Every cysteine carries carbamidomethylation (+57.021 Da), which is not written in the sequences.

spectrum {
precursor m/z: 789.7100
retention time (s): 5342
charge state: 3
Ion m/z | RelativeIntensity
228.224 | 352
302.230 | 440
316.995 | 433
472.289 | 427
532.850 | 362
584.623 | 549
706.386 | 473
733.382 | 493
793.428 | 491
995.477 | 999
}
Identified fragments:
472.289	y(3)
706.386	y(5)
793.428	y(6)
995.477	y(8)
Putative peptide: SSTISVHDPFSDVSDSSFPK[+72.0211]R (low)
Measured neutral mass: 2366.108 Da

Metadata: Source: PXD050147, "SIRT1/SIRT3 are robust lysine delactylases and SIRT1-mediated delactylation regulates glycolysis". Species: Homo sapiens. The sample: strain: HepG2; material: cells; health: hepatoblastoma; genotype: wild type; extract: lysine lactylation peptide enrichment (pan anti-Kla). The peptides come from proteins digested with trypsin. Setup: Q Exactive HF, HCD.